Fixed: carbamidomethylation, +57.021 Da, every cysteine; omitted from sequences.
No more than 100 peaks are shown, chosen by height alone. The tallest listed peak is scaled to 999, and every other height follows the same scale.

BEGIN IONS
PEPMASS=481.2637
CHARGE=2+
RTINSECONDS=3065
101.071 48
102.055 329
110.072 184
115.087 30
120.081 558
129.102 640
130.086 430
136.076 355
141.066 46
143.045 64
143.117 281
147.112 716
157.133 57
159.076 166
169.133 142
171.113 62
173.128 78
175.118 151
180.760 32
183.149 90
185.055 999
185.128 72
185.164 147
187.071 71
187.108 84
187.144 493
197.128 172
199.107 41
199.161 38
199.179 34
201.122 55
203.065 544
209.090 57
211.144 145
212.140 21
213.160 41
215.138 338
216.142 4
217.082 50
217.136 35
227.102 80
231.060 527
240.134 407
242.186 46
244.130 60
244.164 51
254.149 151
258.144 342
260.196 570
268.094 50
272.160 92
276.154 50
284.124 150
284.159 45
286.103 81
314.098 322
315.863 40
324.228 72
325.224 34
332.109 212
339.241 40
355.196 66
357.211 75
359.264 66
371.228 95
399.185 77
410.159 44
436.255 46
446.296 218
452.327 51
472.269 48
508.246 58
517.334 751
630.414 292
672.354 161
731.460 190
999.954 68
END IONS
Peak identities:
129.102	y1-H2O
130.086	y1-NH3
147.112	y1
203.065	a2
215.138	y4-NH3^2+
231.060	b2
240.134	internal ASV-H2O
242.186	y2-H2O
254.149	internal LAS-H2O
258.144	internal ASV
260.196	y2
272.160	internal LAS
314.098	b3-H2O
332.109	b3
359.264	y3
371.228	internal LASV
446.296	y4
517.334	y5
630.414	y6
731.460	y7
Possible identities:
1) DDTLASVIK: 0.99
Chemical formula: C41H72N10O16; Monoisotopic mass: 960.5128 Da; Precursor error: +0.1 ppm; Backbone bonds with an ion: 7 of 8; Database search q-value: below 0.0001; Protein: Outer membrane lipoprotein carrier protein LolA (HMPREF9195_00720, A0AA87TFF1); Neutral mass: 960.513 Da; Stretches of unproven order: none

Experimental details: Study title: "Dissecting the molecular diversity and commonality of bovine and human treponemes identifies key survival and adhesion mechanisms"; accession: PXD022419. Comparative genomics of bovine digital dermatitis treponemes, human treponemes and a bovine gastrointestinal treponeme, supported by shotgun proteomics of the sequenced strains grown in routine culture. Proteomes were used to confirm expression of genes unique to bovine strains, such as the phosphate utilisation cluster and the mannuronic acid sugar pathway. Experimental condition: material: cell pellet. The proteins had been digested by trypsin. The mass spectrometer was Q Exactive.